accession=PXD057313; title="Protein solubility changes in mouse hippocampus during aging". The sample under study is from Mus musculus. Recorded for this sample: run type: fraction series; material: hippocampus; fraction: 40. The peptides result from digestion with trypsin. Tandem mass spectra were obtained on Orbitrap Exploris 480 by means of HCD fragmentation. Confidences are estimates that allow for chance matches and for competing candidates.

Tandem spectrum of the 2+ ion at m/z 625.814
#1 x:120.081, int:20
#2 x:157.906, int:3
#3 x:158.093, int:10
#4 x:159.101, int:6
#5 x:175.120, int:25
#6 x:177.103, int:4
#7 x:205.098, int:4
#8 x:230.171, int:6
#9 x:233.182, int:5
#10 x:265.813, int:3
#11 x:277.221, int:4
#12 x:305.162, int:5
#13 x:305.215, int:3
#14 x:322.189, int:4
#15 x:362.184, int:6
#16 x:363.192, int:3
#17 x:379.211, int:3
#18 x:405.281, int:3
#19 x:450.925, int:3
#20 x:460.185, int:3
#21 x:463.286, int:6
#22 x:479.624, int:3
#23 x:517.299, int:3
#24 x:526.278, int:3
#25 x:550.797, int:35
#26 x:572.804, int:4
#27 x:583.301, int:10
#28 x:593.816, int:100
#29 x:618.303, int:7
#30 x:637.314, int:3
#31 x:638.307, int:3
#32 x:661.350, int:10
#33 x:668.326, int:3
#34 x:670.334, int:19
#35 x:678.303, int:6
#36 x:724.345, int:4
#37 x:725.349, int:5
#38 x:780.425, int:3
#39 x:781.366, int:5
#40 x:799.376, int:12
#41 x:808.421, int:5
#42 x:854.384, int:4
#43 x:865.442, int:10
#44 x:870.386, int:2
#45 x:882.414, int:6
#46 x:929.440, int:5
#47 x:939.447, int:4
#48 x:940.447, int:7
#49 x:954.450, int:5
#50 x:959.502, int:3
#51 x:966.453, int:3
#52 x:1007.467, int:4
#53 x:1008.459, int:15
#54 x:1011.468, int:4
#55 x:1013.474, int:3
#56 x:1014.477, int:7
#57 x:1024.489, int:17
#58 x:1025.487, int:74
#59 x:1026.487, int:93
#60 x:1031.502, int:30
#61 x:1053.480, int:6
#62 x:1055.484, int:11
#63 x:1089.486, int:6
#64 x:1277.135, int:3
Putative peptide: [TMTpro]-M[Oxidation]ESGFGFR, 99%
Backbone bonds with an ion: 7 of 7
Observed mass: 1249.613 Da
Fragment matches:
#1 x:120.081, int:20, label:immonium F
#2 x:157.906, int:3, label:?
#3 x:158.093, int:10, label:y1-NH3
#4 x:159.101, int:6, label:?
#5 x:175.120, int:25, label:y1
#6 x:177.103, int:4, label:?
#7 x:205.098, int:4, label:?
#8 x:230.171, int:6, label:?
#9 x:233.182, int:5, label:?
#10 x:265.813, int:3, label:?
#11 x:277.221, int:4, label:?
#12 x:305.162, int:5, label:y2-NH3
#13 x:305.215, int:3, label:intact tag
#14 x:322.189, int:4, label:y2
#15 x:362.184, int:6, label:y3-NH3
#16 x:363.192, int:3, label:?
#17 x:379.211, int:3, label:y3
#18 x:405.281, int:3, label:?
#19 x:450.925, int:3, label:?
#20 x:460.185, int:3, label:?
#21 x:463.286, int:6, label:?
#22 x:479.624, int:3, label:?
#23 x:517.299, int:3, label:b2-CH4SO
#24 x:526.278, int:3, label:y4
#25 x:550.797, int:35, label:?
#26 x:572.804, int:4, label:?
#27 x:583.301, int:10, label:y5
#28 x:593.816, int:100, label:precursor-CH4SO++
#29 x:618.303, int:7, label:?
#30 x:637.314, int:3, label:?
#31 x:638.307, int:3, label:?
#32 x:661.350, int:10, label:b4-CH4SO
#33 x:668.326, int:3, label:b3
#34 x:670.334, int:19, label:y6
#35 x:678.303, int:6, label:?
#36 x:724.345, int:4, label:?
#37 x:725.349, int:5, label:b4
#38 x:780.425, int:3, label:?
#39 x:781.366, int:5, label:y7-H2O
#40 x:799.376, int:12, label:y7
#41 x:808.421, int:5, label:b5-CH4SO
#42 x:854.384, int:4, label:?
#43 x:865.442, int:10, label:b6-CH4SO
#44 x:870.386, int:2, label:?
#45 x:882.414, int:6, label:?
#46 x:929.440, int:5, label:b6
#47 x:939.447, int:4, label:?
#48 x:940.447, int:7, label:?
#49 x:954.450, int:5, label:?
#50 x:959.502, int:3, label:?
#51 x:966.453, int:3, label:?
#52 x:1007.467, int:4, label:?
#53 x:1008.459, int:15, label:?
#54 x:1011.468, int:4, label:?
#55 x:1013.474, int:3, label:?
#56 x:1014.477, int:7, label:?
#57 x:1024.489, int:17, label:?
#58 x:1025.487, int:74, label:?
#59 x:1026.487, int:93, label:?
#60 x:1031.502, int:30, label:?
#61 x:1053.480, int:6, label:?
#62 x:1055.484, int:11, label:?
#63 x:1089.486, int:6, label:?
#64 x:1277.135, int:3, label:?